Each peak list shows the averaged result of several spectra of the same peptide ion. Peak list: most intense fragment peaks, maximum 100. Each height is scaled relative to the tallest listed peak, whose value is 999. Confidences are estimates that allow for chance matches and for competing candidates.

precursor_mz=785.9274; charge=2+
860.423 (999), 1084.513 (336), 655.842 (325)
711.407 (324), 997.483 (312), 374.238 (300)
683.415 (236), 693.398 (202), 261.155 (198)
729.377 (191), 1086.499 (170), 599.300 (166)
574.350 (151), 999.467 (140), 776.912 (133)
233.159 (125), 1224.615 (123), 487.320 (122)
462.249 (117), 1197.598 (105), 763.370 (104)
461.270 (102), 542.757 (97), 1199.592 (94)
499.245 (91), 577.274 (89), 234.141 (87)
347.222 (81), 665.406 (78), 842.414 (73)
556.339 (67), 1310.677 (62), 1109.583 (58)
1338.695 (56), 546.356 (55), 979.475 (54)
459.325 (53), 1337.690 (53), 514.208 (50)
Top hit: LFLLSHPSVDDLSK (0.99)
PTMs: none
Intensity explained: 92%
Bond coverage: 11 of 13
Order taken from the database: S8-V9, S13-K14
Fragment assignments:
233.159 → a(2)
234.141 → y(2)
261.155 → b(2)
347.222 → y(3)
374.238 → b(3)
459.325 → a(4)
461.270 → internal FLLS
462.249 → y(4)
487.320 → b(4)
499.245 → y(9)^2
514.208 → internal PSVDD
542.757 → y(10)^2
546.356 → a(5)
556.339 → b(5)-18
574.350 → b(5)
577.274 → y(5)
599.300 → y(11)^2
655.842 → y(12)^2
683.415 → a(6)
693.398 → b(6)-18
711.407 → b(6)
729.377 → y(13)^2
763.370 → y(7)
776.912 → parent-18^2
842.414 → y(8)-18
860.423 → y(8)
979.475 → y(9)-18
997.483 → y(9)
1084.513 → y(10)
1109.583 → b(10)
1197.598 → y(11)
1224.615 → b(11)
1310.677 → y(12)
1337.690 → b(12)
1338.695 → b(12) isotope

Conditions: The origin of the sample is Zea mays. The technique used to fragment the peptides was CID.